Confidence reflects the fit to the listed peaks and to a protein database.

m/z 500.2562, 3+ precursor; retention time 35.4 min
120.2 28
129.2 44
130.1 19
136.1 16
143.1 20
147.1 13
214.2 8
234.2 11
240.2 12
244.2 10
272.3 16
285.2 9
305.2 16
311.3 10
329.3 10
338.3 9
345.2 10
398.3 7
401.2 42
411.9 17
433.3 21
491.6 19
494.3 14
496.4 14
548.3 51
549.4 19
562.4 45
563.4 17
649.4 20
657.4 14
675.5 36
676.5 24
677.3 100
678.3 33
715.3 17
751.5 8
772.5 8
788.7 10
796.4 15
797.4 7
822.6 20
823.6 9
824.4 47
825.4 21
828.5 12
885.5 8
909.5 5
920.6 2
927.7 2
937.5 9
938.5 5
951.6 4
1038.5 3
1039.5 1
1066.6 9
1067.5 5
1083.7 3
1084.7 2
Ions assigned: F immonium (120.2), a(1) or y(1)-18 (129.2), y(1) (147.1), y(2) (234.2), a(2) (244.2), b(2) (272.3), y(3) (305.2), y(6)-18(2+) (329.3), y(6)(2+) (338.3), b(3) (401.2), y(7)(2+) (411.9), y(4) (433.3), prec-18(3+) (494.3), b(4) (548.3), b(4)+i (549.4), y(5) (562.4), y(5)+i (563.4), y(6)-18 (657.4), y(6) (675.5), b(5) (677.3), b(5)+i (678.3), y(7) (822.6), y(7)+i (823.6), b(6) (824.4), b(6)+i (825.4), a(7) (909.5), b(7)-17 (920.6), b(7) (937.5), b(7)+i (938.5), y(8) (951.6), a(8) (1038.5), b(8) (1066.6), b(8)+i (1067.5)
Proposed sequence: RDEFEFLEKASK, probability 99%
Calculated monoisotopic mass: 1497.7464 Da | Error: +0.3 ppm | Bonds covered: 10 of 11 | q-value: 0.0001 | Protein: E3 ubiquitin/ISG15 ligase TRIM25 (TRIM25, Q14258) | Protein's organism: Homo sapiens

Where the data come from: Sample from Homo sapiens. Recorded for this sample: strain: HEK293T; material: cells; extract: GFP-Trap immunoprecipitate, on-bead tryptic digest. Protein digestion was performed with trypsin. Recorded with HCD fragmentation (instrument: Orbitrap Fusion). Fragment tolerance: 0.5 m/z.